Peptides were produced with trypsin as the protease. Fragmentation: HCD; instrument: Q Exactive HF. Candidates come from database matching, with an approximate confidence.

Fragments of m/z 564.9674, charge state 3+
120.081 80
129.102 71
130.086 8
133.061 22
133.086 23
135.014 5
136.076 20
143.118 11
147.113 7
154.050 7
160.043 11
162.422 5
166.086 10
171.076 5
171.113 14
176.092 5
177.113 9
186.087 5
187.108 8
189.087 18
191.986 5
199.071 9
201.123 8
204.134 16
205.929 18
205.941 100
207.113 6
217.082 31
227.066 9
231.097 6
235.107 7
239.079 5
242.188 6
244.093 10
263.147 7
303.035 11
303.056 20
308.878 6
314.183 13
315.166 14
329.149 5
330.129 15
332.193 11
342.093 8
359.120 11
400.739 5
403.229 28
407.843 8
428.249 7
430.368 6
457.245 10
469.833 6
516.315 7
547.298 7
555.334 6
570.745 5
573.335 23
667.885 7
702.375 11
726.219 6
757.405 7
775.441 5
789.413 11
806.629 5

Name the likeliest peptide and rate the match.
SEIKGLEFSEGLAQGK
Estimated confidence: secure, 99%

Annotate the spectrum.
147.113 (y1+ +K) | 204.134 (y2+ +G) | 332.193 (y3+ +Q) | 403.229 (y4+ +A) | 516.315 (y5+ +L) | 573.335 (y6+ +G) | 702.375 (y7+ +E) | 789.413 (y8+ +S) | 217.082 (b2+ +SE) | 757.405 (b7+) | 129.102 (y1-H2O+) | 130.086 (y1-NH3+) | 187.108 (y2-NH3+) | 314.183 (y3-H2O+) | 315.166 (y3-NH3+) | 199.071 (b2-H2O+) | 189.087 (a2+) | 428.249 (int. EIKG) | 120.081 (F immonium)

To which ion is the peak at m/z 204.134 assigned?
The peak at m/z 204.134 is y2+: the last 2 residues (GK), charge 1+.

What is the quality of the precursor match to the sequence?
Theoretical m/z 564.9649; mass error +4.3 ppm.